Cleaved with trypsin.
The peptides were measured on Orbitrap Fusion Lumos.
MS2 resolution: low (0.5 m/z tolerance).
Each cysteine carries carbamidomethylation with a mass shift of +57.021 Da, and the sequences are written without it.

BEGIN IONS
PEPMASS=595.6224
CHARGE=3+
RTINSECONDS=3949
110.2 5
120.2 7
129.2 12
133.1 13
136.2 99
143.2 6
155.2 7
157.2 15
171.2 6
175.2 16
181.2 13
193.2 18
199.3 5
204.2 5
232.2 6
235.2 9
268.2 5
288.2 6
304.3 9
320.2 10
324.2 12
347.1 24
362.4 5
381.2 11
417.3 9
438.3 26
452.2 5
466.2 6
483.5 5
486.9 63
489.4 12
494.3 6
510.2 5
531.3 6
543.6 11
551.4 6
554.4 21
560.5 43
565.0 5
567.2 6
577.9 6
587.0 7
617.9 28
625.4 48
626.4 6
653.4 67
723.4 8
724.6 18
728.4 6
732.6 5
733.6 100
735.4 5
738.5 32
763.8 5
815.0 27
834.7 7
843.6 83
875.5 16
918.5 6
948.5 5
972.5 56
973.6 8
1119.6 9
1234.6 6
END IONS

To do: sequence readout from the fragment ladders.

The precursor, m/z 595.6224 with charge state 3+, has neutral mass 1783.845 Da.

y series, read from the C-terminus, beginning at water plus a proton (19.018):
y1 175.2: +156.2 = R
y2 304.3: +129.1 = E
y3 417.3: +113.0 = L/I
y4 554.4: +137.1 = H
y5 625.4: +71.0 = A
y6 738.5: +113.1 = L/I
y7 875.5: +137.0 = H
y8 972.5: +97.0 = P
y9 1119.6: +147.1 = F
y10 1234.6: +115.0 = D
Intact peptide (MH+) less the final y ion: 550.3 = a stretch that the mass alone does not identify

Beginning at a proton (1.007), read the b ions from the N-terminus:
b? 157.2: +156.2 = a mass that would fit R, or G + V
b? 320.2: +163.0 = Y

The complement of y 1234.6 lies 231.1 from b 320.2: a mass that would fit A + C(+57.02)

Together the steps give [gap 156.2]Y[gap 231.1]DFPHLAHLER, with each open stretch written as its mass. Any L could be I.

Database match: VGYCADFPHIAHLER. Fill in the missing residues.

Gap 156.2 -> VG (156.090)
Gap 231.1 -> C[+57.0215]A (231.068)
The whole peptide comes to 1783.846 Da, against 1783.845 measured.

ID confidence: secure
Annotation:
- 110.2: H immonium
- 120.2: F immonium
- 129.2: a2
- 136.2: Y immonium
- 157.2: b2
- 175.2: y1
- 304.3: y2
- 320.2: b3
- 417.3: y3
- 438.3: y7++
- 452.2: a4
- 486.9: y8++
- 489.4: y12+++
- 543.6: y13+++
- 554.4: y4
- 560.5: y9++
- 617.9: y10++
- 625.4: y5
- 626.4: y5 iso1
- 653.4: y11++
- 724.6: y12-H2O++
- 732.6: b13-H2O++
- 733.6: y12++
- 738.5: y6
- 815.0: y13++
- 843.6: y14++
- 875.5: y7
- 972.5: y8
- 973.6: y8 iso1
- 1119.6: y9
- 1234.6: y10